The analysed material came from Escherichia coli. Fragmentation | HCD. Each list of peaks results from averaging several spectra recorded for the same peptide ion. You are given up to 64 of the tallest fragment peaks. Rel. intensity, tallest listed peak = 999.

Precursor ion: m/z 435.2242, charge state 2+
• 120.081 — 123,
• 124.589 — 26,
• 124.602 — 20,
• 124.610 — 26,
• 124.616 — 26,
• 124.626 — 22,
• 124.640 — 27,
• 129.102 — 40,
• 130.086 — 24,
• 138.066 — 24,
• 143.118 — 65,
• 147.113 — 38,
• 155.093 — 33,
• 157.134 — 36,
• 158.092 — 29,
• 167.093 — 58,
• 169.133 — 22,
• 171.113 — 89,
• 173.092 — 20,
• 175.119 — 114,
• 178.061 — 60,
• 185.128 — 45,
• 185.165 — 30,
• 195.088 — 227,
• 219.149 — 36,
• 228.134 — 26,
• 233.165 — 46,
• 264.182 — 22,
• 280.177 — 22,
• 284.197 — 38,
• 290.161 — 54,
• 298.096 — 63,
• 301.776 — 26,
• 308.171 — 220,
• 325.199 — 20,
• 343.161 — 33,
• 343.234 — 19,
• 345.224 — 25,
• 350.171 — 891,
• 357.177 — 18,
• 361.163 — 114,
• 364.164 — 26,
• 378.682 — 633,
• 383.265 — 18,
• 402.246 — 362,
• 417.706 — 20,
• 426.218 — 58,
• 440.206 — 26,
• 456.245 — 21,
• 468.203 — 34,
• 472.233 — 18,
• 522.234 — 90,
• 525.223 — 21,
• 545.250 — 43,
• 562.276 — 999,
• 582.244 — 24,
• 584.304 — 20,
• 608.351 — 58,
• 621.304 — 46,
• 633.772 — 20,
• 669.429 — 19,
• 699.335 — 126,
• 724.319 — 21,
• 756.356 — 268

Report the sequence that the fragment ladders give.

Precursor (2+) at m/z 435.2242: neutral mass 868.434 Da.

y series (read from the C-terminus; start 19.018, water plus a proton):
y1 175.119: +156.101 = R
y3 345.224: +170.105 = a gap that fits A + V, or G + L/I (order open)
y4 402.246: +57.022 = G
y ion 562.276: +160.030 = a gap that fits C + G (order open)
y ion 699.335: +137.059 = H
y ion 756.356: +57.021 = G
Interval from the last y ion to the full peptide (MH+): 113.09 = L/I

b ladder as read from the N-terminus, with a proton (1.007) as the base:
b2 171.113: +170.106 = a gap that fits A + V, or G + L/I (order open)
b3 308.171: +137.058 = H
b ion 468.203: +160.032 = a gap that fits C + G (order open)
b ion 525.223: +57.020 = G
b ion 582.244: +57.021 = G
Subtract the last b ion from the whole peptide (MH+, less water): 269.19 = a gap that fits L/I + R (order open)

From b 582.244, y 175.119 and the neutral mass: 113.09 = L/I

These singly charged ions give only part of the sequence: LGH<160.032>GGLR. Leu and Ile weigh the same, so both are written L.

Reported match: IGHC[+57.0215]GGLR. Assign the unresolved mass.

C[+57.0215] accounts for the 160.032 gap (calc. 160.031).
Total: 868.434 Da calculated, 868.434 Da from the precursor.

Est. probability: 99%
Peak assignments: y_1 +R 175.119 | y_3 +GL 345.224 | y_4 +G 402.246 | y_5 +C[+57.0215] 562.276 | y_6 +H 699.335 | y_6^2 350.171 | y_7 +G 756.356 | y_7^2 378.682 | b_2 +IG 171.113 | b_3 +H 308.171 | b_4 +C[+57.0215] 468.203 | b_5 +G 525.223 | b_6 +G 582.244 | y_1-NH3 158.092 | y_5-NH3 545.250 | b_3-H2O 290.161 | a_2 143.118 | a_3 280.177 | a_4 440.206 | prec-H2O^2 426.218 | internal GH-CO 167.093 | internal GH 195.088 | internal GGL 228.134 | internal HC[+57.0215] 298.096